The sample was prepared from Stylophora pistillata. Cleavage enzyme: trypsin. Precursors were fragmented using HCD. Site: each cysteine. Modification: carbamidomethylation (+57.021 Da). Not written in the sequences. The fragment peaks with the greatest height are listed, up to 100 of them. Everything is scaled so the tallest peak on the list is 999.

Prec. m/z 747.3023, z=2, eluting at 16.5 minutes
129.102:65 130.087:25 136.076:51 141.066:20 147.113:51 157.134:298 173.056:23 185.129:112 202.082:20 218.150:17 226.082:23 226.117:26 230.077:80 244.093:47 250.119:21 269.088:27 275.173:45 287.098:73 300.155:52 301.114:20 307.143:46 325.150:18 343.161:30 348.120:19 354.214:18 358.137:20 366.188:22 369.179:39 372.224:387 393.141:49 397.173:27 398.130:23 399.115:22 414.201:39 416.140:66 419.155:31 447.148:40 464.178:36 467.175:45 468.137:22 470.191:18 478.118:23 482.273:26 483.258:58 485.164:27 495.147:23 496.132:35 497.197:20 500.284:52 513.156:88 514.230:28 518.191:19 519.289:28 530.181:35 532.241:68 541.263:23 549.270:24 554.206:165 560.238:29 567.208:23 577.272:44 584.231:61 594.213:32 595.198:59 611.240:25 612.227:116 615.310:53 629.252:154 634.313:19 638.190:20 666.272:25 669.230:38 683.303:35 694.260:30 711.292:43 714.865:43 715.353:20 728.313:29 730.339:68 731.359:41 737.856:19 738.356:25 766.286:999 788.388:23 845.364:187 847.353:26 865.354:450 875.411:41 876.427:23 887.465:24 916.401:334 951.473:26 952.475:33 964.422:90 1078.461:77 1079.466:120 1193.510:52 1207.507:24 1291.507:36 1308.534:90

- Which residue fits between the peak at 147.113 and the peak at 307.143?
  Taking the difference yields 160.030, in agreement with cysteine (C) with carbamidomethylation, residue mass 160.031.

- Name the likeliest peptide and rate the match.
    DGNENVVPDSCCK (0.99)

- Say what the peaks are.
  m/z 129.102: y1-H2O
m/z 130.087: y1-NH3
m/z 147.113: y1
m/z 173.056: b2
m/z 226.082: int. NE-H2O
m/z 244.093: int. NE
m/z 269.088: b3-H2O
m/z 287.098: b3
m/z 301.114: int. GNE
m/z 307.143: y2
m/z 325.150: int. ENV-H2O
m/z 343.161: int. ENV
m/z 358.137: int. NEN
m/z 398.130: b4-H2O
m/z 399.115: b4-NH3
m/z 416.140: b4
m/z 467.175: y3
m/z 513.156: b5-NH3
m/z 530.181: b5
m/z 554.206: y4
m/z 611.240: b6-H2O
m/z 612.227: b6-NH3
m/z 629.252: b6
m/z 669.230: y5
m/z 711.292: b7-NH3
m/z 766.286: y6
m/z 865.354: y7
m/z 964.422: y8
m/z 1078.461: y9
m/z 1207.507: y10

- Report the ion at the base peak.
  Peak m/z 766.286 -> y6: the last 6 residues (PDSCCK), charge 1+.

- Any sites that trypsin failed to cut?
  No, none.

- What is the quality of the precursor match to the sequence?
  Calculation gives m/z 747.3034, hence an error of -1.5 ppm.